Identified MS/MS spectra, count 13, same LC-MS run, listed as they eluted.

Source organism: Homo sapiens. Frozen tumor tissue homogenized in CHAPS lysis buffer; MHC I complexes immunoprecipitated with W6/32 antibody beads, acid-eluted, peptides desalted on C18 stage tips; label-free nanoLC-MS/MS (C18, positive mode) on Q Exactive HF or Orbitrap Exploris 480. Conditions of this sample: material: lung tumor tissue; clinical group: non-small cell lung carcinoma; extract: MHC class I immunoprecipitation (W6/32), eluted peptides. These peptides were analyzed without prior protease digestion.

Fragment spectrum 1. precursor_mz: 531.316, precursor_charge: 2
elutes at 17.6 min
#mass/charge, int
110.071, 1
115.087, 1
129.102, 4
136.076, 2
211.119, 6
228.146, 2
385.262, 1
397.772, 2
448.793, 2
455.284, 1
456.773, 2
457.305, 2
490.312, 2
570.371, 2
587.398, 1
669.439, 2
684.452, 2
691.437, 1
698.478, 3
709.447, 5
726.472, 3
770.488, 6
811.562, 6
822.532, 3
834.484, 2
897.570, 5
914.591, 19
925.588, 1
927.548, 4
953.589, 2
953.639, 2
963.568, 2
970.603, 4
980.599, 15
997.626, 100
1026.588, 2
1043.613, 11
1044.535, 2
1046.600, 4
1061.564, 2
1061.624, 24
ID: ARTLKRLGM[Oxidation]
Match confidence: 0.90
Molecular formula: C44H84N16O12S | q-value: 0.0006
Peak identities: y7 at 834.484, b2 at 228.146, b5 at 570.371, b6 at 726.472, b8++ at 448.793, y6-CH4SO at 669.439, y7-CH4SO at 770.488, b2-NH3 at 211.119, b6-NH3 at 709.447, b7-NH3 at 822.532, a6 at 698.478, prec at 1061.624

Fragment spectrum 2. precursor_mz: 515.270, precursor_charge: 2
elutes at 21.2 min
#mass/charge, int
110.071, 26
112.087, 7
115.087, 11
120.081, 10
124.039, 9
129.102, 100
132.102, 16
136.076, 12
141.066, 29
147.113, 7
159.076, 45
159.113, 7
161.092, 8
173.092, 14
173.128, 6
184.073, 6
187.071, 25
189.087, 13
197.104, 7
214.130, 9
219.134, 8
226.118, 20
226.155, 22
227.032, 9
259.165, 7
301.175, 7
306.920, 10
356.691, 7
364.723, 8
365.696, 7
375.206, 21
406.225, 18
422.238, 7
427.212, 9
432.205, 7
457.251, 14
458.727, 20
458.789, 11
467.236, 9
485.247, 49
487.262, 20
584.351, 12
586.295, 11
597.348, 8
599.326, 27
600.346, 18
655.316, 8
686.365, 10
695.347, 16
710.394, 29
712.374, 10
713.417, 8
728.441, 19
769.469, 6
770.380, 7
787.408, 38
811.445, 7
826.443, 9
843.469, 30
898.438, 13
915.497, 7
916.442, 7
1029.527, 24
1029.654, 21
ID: GEDKRSPQL
Match confidence: 0.99
Molecular formula: C42H72N14O16 | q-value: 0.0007
Peak identities: y1 at 132.102, y5 at 600.346, y6 at 728.441, y6++ at 364.723, y7 at 843.469, y7++ at 422.238, b2 at 187.071, b5 at 586.295, b7 at 770.380, b8 at 898.438, y7-NH3 at 826.443, b6-H2O at 655.316, a2 at 159.076, prec at 1029.527, int DKRS at 487.262, R-NH3 immonium at 112.087

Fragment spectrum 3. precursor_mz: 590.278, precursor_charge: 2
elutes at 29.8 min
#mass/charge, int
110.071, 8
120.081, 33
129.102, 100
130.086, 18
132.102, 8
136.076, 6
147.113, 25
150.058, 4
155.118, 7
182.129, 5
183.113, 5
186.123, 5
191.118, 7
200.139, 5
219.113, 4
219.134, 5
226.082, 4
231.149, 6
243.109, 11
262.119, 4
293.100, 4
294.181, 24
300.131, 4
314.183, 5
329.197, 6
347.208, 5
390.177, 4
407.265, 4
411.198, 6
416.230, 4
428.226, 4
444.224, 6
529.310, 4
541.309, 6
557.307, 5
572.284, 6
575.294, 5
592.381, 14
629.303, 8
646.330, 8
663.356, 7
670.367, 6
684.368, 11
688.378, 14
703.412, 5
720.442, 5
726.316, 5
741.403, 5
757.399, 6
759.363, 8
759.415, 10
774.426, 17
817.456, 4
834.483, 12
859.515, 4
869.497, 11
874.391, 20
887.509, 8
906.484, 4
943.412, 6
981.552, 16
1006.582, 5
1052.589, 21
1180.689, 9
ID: RELSASDDSSL
Match confidence: 0.90
Molecular formula: C46H78N14O22 | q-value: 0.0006
Peak identities: y1 at 132.102, y2 at 219.134, b5 at 557.307, b7 at 759.363, b8 at 874.391, b9-H2O at 943.412, a5 at 529.310
Likely also present: KAFNQGKIFK (2+, m/z 590.84): y1 at 147.113, b2 at 200.139, y2 at 294.181, b3 at 347.208, y3 at 407.265, y5 at 592.381, b6 at 646.330, y6 at 720.442, b7 at 774.426, y7 at 834.483, b8 at 887.509, y8 at 981.552, y9 at 1052.589

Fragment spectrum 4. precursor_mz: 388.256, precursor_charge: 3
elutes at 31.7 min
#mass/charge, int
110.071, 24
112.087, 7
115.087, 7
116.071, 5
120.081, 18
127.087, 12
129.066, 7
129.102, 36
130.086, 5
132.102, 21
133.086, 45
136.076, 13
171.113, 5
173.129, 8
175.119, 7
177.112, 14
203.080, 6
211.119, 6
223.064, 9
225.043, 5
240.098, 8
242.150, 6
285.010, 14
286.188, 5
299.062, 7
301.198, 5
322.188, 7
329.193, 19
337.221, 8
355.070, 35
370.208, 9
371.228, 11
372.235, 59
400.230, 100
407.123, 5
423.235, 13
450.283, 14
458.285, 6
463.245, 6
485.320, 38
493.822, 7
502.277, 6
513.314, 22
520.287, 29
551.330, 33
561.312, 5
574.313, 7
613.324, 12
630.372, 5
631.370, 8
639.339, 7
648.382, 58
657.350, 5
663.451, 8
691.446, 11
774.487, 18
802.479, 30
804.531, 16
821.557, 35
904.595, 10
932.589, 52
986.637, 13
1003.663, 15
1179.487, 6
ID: RRLKHLQVL
Match confidence: 0.90
Molecular formula: C52H95N19O11 | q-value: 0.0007
Peak identities: y1 at 132.102, b5 at 691.446, b6 at 804.531, b7 at 932.589, b5-H2O++ at 337.221, b7-NH3++ at 458.285, a5 at 663.451, a7 at 904.595, H immonium at 110.071, R-NH3 immonium at 112.087

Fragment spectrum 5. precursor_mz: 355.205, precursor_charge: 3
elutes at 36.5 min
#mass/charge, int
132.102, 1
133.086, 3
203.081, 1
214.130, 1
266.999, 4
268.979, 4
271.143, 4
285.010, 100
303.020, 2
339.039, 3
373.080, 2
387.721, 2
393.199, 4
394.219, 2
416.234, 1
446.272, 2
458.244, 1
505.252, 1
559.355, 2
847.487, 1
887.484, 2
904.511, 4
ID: GRYQIRTGL
Match confidence: 0.90
Molecular formula: C46H78N16O13 | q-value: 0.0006
Peak identities: y1 at 132.102, y4 at 446.272, y5 at 559.355, b2 at 214.130, b4 at 505.252, b6++ at 387.721, b8-NH3++ at 458.244

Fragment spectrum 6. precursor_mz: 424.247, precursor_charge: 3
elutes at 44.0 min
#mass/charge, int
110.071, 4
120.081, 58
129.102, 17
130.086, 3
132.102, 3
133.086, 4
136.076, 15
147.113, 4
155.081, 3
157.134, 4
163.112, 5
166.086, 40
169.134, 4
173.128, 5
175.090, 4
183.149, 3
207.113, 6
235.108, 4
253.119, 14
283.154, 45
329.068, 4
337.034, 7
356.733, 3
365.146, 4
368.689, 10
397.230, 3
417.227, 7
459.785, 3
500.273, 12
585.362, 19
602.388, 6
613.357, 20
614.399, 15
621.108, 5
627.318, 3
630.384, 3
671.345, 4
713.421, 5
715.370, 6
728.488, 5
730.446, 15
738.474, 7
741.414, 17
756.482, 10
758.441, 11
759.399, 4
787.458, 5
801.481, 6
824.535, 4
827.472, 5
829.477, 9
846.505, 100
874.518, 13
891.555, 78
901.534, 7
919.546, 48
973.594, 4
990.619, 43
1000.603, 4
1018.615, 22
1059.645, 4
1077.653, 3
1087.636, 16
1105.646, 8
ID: RRKITTYVSF
Match confidence: 0.90
Molecular formula: C58H95N17O15 | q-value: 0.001
Peak identities: y1 at 166.086, y2 at 253.119, b6 at 756.482, b7 at 919.546, b8 at 1018.615, b9 at 1105.646, y2-H2O at 235.108, b6-H2O at 738.474, b7-H2O at 901.534, b8-H2O at 1000.603, b9-H2O at 1087.636, a6 at 728.488, a7 at 891.555, a8 at 990.619, a9 at 1077.653, F immonium at 120.081, Y immonium at 136.076

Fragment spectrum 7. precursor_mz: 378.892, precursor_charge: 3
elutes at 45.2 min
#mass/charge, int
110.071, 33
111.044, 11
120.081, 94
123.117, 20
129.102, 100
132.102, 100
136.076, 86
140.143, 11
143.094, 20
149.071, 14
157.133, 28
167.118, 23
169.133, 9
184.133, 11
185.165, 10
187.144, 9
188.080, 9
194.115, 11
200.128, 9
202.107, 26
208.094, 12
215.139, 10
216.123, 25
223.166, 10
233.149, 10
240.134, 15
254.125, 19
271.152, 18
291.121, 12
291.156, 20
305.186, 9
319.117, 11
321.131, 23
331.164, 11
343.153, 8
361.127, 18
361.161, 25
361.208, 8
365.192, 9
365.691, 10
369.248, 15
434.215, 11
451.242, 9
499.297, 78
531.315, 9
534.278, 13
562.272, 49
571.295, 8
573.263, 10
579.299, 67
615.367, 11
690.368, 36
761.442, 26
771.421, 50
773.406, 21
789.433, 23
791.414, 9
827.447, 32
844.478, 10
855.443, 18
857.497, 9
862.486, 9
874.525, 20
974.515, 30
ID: NRYQKVLTL
Match confidence: 0.99
Molecular formula: C51H87N15O14 | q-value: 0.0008
Peak identities: y1 at 132.102, y2 at 233.149, b2 at 271.152, b3 at 434.215, b4 at 562.272, b5 at 690.368, b6 at 789.433, y2-H2O at 215.139, b2-NH3 at 254.125, b6-H2O at 771.421, a4 at 534.278, a6 at 761.442, Y immonium at 136.076

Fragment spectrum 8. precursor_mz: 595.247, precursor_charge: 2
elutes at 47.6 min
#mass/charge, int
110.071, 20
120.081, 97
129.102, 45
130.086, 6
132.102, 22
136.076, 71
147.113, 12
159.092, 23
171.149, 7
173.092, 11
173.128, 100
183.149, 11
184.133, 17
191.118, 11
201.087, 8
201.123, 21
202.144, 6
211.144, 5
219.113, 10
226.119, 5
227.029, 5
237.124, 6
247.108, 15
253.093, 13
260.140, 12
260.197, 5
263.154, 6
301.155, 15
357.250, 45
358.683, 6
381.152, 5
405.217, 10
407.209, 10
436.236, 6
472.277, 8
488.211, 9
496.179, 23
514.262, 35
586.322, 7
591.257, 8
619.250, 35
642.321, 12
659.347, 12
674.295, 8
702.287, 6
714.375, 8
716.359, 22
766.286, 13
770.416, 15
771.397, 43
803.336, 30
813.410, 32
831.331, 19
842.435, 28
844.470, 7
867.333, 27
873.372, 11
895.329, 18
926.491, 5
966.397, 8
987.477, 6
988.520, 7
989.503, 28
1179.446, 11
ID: REDSMM[Oxidation]EYL
Match confidence: 0.90
Molecular formula: C48H76N12O19S2 | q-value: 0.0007
Peak identities: y1 at 132.102, y5 at 702.287, b4 at 488.211, b5 at 619.250, b6 at 766.286, b7 at 895.329, b7-CH4SO at 831.331, a5 at 591.257, a7 at 867.333, Y immonium at 136.076
Likely also present: SIFAGQNDPLK (2+, m/z 595.31): y1 at 147.113, b2 at 201.123, y2 at 260.197, y3 at 357.250, y4 at 472.277, y5 at 586.322, y6 at 714.375, y7 at 771.397, y8 at 842.435, y9 at 989.503

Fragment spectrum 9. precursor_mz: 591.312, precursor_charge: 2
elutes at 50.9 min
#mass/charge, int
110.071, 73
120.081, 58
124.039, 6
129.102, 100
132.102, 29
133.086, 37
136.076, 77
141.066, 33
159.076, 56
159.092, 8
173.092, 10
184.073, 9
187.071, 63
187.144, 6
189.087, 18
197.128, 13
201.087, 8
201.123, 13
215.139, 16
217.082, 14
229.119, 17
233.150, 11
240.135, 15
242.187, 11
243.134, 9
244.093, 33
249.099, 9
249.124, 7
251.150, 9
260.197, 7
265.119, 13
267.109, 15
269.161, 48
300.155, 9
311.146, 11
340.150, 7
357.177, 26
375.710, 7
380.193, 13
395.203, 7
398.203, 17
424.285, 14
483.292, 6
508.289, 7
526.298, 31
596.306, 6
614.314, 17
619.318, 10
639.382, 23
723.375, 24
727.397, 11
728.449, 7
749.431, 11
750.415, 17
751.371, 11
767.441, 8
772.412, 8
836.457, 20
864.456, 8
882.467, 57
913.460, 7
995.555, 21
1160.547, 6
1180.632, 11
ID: GELDQLKEHL
Match confidence: 0.99
Molecular formula: C51H84N14O18 | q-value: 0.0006
Peak identities: y1 at 132.102, y2 at 269.161, y3 at 398.203, y4 at 526.298, y5 at 639.382, y6 at 767.441, y7 at 882.467, y8 at 995.555, b2 at 187.071, b3 at 300.155, b8 at 913.460, y2-H2O at 251.150, y3-H2O at 380.193, y4-H2O at 508.289, y6-H2O at 749.431, y6-NH3 at 750.415, y6-NH3++ at 375.710, y7-H2O at 864.456, a2 at 159.076, int LDQ at 357.177, int KEH at 395.203, H immonium at 110.071

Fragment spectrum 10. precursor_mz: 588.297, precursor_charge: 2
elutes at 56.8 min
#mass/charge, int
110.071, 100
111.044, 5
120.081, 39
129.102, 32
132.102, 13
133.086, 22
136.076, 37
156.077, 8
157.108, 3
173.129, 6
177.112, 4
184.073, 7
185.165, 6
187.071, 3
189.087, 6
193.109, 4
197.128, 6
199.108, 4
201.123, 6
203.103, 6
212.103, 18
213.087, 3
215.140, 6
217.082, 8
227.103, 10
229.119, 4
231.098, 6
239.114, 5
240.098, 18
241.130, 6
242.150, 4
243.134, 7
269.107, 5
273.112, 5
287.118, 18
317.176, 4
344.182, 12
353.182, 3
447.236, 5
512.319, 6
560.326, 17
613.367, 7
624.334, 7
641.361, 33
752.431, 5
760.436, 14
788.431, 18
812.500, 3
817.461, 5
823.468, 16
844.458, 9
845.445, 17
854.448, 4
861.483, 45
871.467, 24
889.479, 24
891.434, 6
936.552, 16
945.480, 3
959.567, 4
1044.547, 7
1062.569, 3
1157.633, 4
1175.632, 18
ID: RELLEFTHM
Match confidence: 0.99
Molecular formula: C52H82N14O15S | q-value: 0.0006
Peak identities: y2 at 287.118, b4 at 512.319, b5 at 641.361, b6 at 788.431, b7 at 889.479, y2-H2O at 269.107, b5-NH3 at 624.334, b7-H2O at 871.467, a5 at 613.367, a6 at 760.436, a7 at 861.483, H immonium at 110.071, F immonium at 120.081

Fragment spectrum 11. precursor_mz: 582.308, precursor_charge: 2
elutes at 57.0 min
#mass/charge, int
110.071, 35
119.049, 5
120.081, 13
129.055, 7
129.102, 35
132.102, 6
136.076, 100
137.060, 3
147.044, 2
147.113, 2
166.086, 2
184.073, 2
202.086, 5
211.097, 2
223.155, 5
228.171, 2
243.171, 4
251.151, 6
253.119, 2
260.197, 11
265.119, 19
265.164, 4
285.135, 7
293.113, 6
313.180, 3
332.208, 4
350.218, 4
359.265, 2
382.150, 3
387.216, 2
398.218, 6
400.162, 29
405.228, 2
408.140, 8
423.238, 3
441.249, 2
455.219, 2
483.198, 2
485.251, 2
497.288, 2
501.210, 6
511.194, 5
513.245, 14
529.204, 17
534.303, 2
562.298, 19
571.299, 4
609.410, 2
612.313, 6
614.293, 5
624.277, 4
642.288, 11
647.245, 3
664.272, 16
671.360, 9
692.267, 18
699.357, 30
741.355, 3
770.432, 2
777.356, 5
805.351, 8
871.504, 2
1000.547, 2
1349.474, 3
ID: YEDFHIVKL
Match confidence: 0.99
Molecular formula: C56H82N12O15 | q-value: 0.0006
Peak identities: y1 at 132.102, y2 at 260.197, y3 at 359.265, y5 at 609.410, y7 at 871.504, y8 at 1000.547, b2 at 293.113, b3 at 408.140, b5 at 692.267, b6 at 805.351, y2-NH3 at 243.171, a2 at 265.119, a5 at 664.272, a6 at 777.356, int HI-CO at 223.155, int VK at 228.171, int HI at 251.151, int FH at 285.135, int HIV at 350.218, int FHI at 398.218, int DFH at 400.162, int FHIV at 497.288, int DFHI at 513.245, int EDFH at 529.204, H immonium at 110.071, F immonium at 120.081, Y immonium at 136.076

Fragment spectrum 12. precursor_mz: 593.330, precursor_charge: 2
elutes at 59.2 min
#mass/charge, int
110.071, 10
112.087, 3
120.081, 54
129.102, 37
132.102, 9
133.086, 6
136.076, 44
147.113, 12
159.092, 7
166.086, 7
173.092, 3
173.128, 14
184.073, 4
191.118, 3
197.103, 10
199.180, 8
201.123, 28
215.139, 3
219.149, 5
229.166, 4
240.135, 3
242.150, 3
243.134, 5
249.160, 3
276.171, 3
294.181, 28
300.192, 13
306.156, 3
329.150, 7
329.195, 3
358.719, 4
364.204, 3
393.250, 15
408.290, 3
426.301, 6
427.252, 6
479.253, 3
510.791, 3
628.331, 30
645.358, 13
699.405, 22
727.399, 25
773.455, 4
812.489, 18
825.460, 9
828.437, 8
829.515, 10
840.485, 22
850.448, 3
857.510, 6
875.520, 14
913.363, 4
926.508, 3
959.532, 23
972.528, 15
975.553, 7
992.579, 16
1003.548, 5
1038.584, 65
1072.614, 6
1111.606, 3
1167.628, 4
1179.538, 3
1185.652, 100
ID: GRFQRVLYF
Match confidence: 0.99
Molecular formula: C57H84N16O12 | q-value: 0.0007
Peak identities: y1 at 166.086, y2 at 329.150, y6 at 825.460, y7 at 972.528, b5 at 645.358, b7 at 857.510, b8++ at 510.791, y8-NH3 at 1111.606, b2-NH3 at 197.103, b5-NH3 at 628.331, b6-NH3 at 727.399, b6-NH3++ at 364.204, b7-NH3 at 840.485, b8-NH3 at 1003.548, a7 at 829.515, prec at 1185.652, R-NH3 immonium at 112.087, F immonium at 120.081, Y immonium at 136.076

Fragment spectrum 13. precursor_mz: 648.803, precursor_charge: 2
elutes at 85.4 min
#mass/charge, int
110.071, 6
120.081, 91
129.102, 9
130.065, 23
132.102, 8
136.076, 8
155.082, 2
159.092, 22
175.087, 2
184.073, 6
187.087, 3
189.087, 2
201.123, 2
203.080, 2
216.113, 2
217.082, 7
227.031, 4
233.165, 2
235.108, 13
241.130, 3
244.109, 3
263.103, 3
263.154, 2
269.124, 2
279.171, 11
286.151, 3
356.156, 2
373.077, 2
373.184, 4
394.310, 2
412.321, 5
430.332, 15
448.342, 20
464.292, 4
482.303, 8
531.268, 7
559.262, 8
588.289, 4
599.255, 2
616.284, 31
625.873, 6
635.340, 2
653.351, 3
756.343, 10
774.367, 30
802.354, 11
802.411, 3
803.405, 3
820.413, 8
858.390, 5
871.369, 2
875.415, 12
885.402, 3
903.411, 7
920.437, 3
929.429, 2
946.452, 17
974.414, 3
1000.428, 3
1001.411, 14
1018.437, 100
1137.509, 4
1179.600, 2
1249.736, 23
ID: RESWGWTDFL
Match confidence: 0.99
Molecular formula: C61H81N15O17 | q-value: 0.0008
Peak identities: y1 at 132.102, y2 at 279.171, b2 at 286.151, b3 at 373.184, b4 at 559.262, b5 at 616.284, b7 at 903.411, b8 at 1018.437, b2-NH3 at 269.124, b3-NH3 at 356.156, b5-NH3 at 599.255, b7-H2O at 885.402, b8-H2O at 1000.428, b8-NH3 at 1001.411, a4 at 531.268, a5 at 588.289, a7 at 875.415, int ES-CO at 189.087, int WG-CO at 216.113, int ES at 217.082, int DF-CO at 235.108, int WG at 244.109, int DF at 263.103, F immonium at 120.081, W immonium at 159.092